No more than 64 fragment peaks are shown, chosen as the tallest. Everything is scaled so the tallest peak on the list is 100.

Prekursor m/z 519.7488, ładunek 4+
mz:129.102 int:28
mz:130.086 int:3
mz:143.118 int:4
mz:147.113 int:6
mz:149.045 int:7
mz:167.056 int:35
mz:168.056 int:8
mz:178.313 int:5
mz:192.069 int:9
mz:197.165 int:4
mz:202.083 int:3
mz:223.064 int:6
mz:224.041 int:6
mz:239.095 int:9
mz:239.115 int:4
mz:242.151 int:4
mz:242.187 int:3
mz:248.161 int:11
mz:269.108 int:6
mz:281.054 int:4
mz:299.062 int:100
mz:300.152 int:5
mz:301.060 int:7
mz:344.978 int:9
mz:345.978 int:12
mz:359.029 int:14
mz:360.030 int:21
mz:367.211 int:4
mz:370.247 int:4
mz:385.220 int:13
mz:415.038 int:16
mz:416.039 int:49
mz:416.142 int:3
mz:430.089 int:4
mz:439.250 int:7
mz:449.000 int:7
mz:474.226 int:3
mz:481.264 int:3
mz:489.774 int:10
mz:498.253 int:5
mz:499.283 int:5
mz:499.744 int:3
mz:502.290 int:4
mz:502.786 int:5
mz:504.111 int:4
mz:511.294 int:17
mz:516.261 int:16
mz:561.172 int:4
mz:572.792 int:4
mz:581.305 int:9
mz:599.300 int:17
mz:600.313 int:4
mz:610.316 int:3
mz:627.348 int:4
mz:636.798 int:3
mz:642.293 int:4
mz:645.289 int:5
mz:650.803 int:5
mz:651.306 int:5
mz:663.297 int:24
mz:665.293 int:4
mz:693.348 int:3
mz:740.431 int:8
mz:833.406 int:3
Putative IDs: {"KLQEAGIHTC(+47.98)NGLM(+15.99)MHTK": 0.85, "KLQEAGIHTC(+47.98)NGLMM(+15.99)HTK": 0.05}
The doubt is over which residue is modified.
PTMs: trioxidation on C10 and oxidation on M14; Elemental formula: C84H142N26O29S3; Matched intensity: 33%; Backbone bonds with an ion: 15 of 17; Measured neutral mass: 2074.966 Da; Stretches of unproven order: K1-L2, A5-G6
What each peak is for the first candidate:
m/z 147.11: y1
m/z 248.16: y2
m/z 385.22: y3
m/z 516.26: y4
m/z 663.30: y5
m/z 833.41: y7
m/z 474.23: y8++
m/z 242.19: b2
m/z 370.25: b3
m/z 499.28: b4
m/z 627.35: b6
m/z 740.43: b7
m/z 439.25: b8++
m/z 489.77: b9++
m/z 650.80: b12++
m/z 129.10: y1-H2O
m/z 130.09: y1-NH3
m/z 367.21: y3-H2O
m/z 498.25: y4-H2O
m/z 599.30: y5-CH4SO
m/z 645.29: y5-H2O
m/z 610.32: b6-NH3
m/z 481.26: b9-NH3++
m/z 642.29: b12-NH3++
m/z 242.15: int(AGI)
m/z 416.14: int(M(+15.99)MH)
m/z 651.31: b12++ iso1

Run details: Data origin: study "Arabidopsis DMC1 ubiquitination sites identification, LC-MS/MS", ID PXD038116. Conditions of this sample: organism: Arabidopsis thaliana; material: recombinant DMC1 protein purified from Escherichia coli; treatment: in vitro ubiquitination assay. The peptides come from proteins digested with trypsin. Spectrometer: Orbitrap Fusion Lumos.